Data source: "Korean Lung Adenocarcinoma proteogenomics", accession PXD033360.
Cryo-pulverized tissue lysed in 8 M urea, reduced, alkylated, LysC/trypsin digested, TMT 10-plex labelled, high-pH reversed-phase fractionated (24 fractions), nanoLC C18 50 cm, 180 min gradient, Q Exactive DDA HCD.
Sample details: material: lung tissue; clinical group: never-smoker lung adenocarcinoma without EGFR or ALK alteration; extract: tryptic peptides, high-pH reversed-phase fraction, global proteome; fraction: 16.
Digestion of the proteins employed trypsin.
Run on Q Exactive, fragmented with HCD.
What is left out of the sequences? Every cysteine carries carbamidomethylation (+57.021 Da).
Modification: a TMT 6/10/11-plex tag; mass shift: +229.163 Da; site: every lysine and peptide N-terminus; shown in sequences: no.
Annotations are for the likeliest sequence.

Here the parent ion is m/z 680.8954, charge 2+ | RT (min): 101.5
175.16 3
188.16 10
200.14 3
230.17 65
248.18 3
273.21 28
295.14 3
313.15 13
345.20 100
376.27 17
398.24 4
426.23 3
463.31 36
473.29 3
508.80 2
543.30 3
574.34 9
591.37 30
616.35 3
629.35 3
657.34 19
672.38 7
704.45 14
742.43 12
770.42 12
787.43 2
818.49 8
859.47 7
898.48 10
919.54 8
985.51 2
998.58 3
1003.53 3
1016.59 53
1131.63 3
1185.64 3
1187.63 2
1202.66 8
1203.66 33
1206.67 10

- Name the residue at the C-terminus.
  Lysine [K].

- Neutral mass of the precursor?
  By the relation M = (m/z − 1.00728) × 2, M is 1359.776 Da.

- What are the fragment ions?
  376.27  y1 +K
463.31  y2 +S
591.37  y3 +Q
704.45  y4 +I
818.49  y5 +N
919.54  y6 +T
1016.59  y7 +P
508.80  y7++
345.20  b1 +D
543.30  b3 +PT
657.34  b4 +N
770.42  b5 +I
898.48  b6 +Q
985.51  b7 +S
574.34  y3-NH3
998.58  y7-H2O
629.35  a4
742.43  a5
672.38  prec-NH3++
295.14  int PTN-H2O
313.15  int PTN
426.23  int PTNI
230.17  cleaved tag

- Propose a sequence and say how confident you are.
  DPTNIQSK (near certain)

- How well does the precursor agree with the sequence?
  theoretical_mz=680.8955; error=-0.1 ppm.

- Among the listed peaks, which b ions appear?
  b1, b3, b4, b5, b6 and b7.